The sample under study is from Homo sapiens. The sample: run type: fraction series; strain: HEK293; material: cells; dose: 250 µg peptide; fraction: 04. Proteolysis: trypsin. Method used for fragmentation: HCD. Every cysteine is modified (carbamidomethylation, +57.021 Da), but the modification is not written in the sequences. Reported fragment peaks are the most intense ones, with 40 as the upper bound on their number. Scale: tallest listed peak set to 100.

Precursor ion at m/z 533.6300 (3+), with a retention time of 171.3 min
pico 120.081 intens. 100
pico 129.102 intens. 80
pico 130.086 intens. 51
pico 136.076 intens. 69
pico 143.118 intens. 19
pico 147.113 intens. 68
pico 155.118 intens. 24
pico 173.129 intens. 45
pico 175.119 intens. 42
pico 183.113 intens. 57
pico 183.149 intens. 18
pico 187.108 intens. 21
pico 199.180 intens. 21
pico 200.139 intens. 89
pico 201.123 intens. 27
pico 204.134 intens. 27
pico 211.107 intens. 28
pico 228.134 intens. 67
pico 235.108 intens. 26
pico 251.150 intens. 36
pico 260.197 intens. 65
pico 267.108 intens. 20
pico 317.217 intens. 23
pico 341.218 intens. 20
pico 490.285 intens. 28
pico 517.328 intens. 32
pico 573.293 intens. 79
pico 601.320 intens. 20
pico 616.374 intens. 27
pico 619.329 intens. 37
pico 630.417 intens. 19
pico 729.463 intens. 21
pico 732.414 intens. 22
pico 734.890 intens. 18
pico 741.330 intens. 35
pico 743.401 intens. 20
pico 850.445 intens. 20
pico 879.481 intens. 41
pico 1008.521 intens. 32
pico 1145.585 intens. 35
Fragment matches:
147.11,y1
260.20,y2
490.29,y4
619.33,y5
732.41,y6
879.48,y7
1008.52,y8
1145.59,y9
573.29,y9²⁺
743.40,y12²⁺
228.13,b2
341.22,b3
129.10,y1-H2O
130.09,y1-NH3
601.32,y5-H2O
734.89,y12-NH3²⁺
211.11,b2-NH3
850.45,b7-NH3
200.14,a2
251.15,LH internal
267.11,HE internal
120.08,F immonium
Candidate peptides:
1. LNLLHEFLQ(+0.98)TEIK [99%]
Modified residues: deamidation on Q9
Elemental formula: C74H119N17O22
Theoretical neutral mass: 1597.8716 Da
Error: -2.1 ppm
Matched intensity: 64%
Cleavages seen: 11 of 12
Source protein: DNA (cytosine-5)-methyltransferase 1 (DNMT1, P26358)
Position in protein: 46-58
Observed mass: 1597.868 Da
Order not fixed by the main ion series: T10-E11